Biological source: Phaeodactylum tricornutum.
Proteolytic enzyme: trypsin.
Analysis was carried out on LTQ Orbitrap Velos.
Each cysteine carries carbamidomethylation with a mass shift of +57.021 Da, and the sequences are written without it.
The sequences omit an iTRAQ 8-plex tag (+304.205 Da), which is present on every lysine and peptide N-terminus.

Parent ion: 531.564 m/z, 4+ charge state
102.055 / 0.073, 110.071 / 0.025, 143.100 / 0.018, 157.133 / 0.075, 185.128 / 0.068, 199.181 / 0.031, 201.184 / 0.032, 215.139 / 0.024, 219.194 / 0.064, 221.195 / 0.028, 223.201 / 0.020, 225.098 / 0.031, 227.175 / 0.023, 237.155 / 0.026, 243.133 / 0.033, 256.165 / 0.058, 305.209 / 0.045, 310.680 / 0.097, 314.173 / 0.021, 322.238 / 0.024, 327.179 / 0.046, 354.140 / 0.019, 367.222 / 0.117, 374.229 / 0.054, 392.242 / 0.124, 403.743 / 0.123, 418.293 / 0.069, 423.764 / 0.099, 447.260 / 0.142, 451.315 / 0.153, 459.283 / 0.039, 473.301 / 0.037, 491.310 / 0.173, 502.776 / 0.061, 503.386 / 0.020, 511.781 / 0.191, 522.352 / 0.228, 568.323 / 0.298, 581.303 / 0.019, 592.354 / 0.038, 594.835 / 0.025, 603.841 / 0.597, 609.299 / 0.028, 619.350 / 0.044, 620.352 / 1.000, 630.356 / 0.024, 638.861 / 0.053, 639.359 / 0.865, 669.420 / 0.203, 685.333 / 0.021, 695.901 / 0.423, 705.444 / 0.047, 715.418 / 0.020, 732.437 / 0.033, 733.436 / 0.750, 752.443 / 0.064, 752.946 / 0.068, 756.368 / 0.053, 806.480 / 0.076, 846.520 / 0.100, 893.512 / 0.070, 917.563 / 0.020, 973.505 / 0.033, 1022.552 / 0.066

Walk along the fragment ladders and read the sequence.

Precursor (4+) at m/z 531.564: neutral mass 2122.227 Da.

With water plus a proton (19.018) as the starting point, the y ladder from the C-terminus reads:
y1 451.315: +432.297 = K(+304.21)
y2 522.352: +71.037 = A
y3 669.420: +147.068 = F
y4 806.480: +137.060 = H
y5 893.512: +87.032 = S
y6 1022.552: +129.040 = E
MH+ - last y ion: 1100.68 = an open gap

Beginning at a proton (1.007), read the b ions from the N-terminus:
b1 392.242: +391.235 = S with the terminal +304.21
b2 491.310: +99.068 = V
b3 620.352: +129.042 = E
b4 733.436: +113.084 = L/I
b5 846.520: +113.084 = L/I
b6 917.563: +71.043 = A

Joining the ladders at b 917.563 and y 1022.552: 184.13 = possibly A + L/I (order not shown)

Partial sequence: SVELLA<184.13>ESHFAK. I and L are not distinguished.

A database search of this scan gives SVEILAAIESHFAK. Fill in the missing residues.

Gap 184.13 -> AI (184.121)
Total: 2122.225 Da calculated, 2122.227 Da from the precursor.

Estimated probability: 0.99
Peaks accounted for: 451.315 y1 | 522.352 y2 | 669.420 y3 | 806.480 y4 | 403.743 y4 2+ | 893.512 y5 | 447.260 y5 2+ | 1022.552 y6 | 511.781 y6 2+ | 568.323 y7 2+ | 603.841 y8 2+ | 639.359 y9 2+ | 695.901 y10 2+ | 752.443 y11 2+ | 392.242 b1 | 491.310 b2 | 620.352 b3 | 733.436 b4 | 846.520 b5 | 917.563 b6 | 502.776 y6-H2O 2+ | 594.835 y8-H2O 2+ | 630.356 y9-H2O 2+ | 473.301 b2-H2O | 592.354 a3 | 705.444 a4 | 157.133 internal-LA-CO | 185.128 internal-LA | 199.181 internal-IL-CO | 215.139 internal-EI-CO | 225.098 internal-SH | 227.175 internal-IL | 243.133 internal-EI | 256.165 internal-LAA | 354.140 internal-ESH | 102.055 imm E | 110.071 imm H | 305.209 tag ion | 752.946 y11 2+ iso1